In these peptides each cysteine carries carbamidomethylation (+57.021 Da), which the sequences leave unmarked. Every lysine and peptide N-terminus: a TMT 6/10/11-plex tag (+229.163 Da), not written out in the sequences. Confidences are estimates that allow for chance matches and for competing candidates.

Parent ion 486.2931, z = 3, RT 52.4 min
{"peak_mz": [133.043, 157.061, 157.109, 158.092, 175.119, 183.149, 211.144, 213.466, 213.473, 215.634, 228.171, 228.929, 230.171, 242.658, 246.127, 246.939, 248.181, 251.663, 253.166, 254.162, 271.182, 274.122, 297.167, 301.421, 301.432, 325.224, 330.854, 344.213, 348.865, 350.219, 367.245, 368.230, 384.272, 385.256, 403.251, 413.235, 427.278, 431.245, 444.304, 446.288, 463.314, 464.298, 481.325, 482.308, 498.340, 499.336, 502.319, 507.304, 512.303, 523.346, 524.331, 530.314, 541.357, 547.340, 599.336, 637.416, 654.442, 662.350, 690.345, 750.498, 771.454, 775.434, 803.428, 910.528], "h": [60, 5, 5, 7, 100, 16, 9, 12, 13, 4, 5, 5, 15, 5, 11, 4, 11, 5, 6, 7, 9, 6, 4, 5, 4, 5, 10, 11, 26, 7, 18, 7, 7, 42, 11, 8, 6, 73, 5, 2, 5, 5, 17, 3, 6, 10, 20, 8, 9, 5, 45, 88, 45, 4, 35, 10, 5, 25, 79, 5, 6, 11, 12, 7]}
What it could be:
1. NSVCIIPLRR (99%)
PTMs: only the fixed ones
Molecular formula: C60[13C]4H114N19[15N]O16S
Theoretical neutral mass: 1455.8547 Da
Mass error: +1.9 ppm
Intensity explained: 71%
Backbone bonds with an ion: 8 of 9
Source protein: U3 small nucleolar RNA-interacting protein 2 (Rrp9, Q91WM3)
Protein's organism: Mus musculus
Order not fixed by the main ion series: L8-R9
Marked peaks: 175.119 y1 +R, 444.304 y3 +LR, 541.357 y4 +P, 271.182 y4(2+), 654.442 y5 +I, 344.213 b1 +N, 431.245 b2 +S, 530.314 b3 +V, 690.345 b4 +C, 803.428 b5 +I, 157.109 y1-H2O, 158.092 y1-NH3, 427.278 y3-NH3, 523.346 y4-H2O, 524.331 y4-NH3, 637.416 y5-NH3, 750.498 y6-NH3, 910.528 y7-NH3, 413.235 b2-H2O, 512.303 b3-H2O, 403.251 a2, 502.319 a3, 662.350 a4, 775.434 a5, 183.149 int. IP-CO, 211.144 int. IP, 246.127 int. CI-CO, 274.122 int. CI, 367.245 int. PLR, 133.043 immonium C(cam), 230.171 whole tag

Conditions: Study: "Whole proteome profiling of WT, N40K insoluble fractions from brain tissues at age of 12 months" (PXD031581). Sampled organism(s): Mus musculus. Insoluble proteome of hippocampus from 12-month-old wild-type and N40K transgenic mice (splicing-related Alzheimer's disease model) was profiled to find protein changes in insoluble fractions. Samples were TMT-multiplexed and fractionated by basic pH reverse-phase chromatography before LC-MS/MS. Recorded for this sample: run type: fraction series; material: hippocampus; time: 12 months of age; extract: RIPA-insoluble fraction (8 M urea, 2% SDS); tmt mix: wild type and N40K transgenic; fraction: 15. Digestion enzyme: trypsin. Instrument used: Q Exactive HF. Fragmentation used: HCD.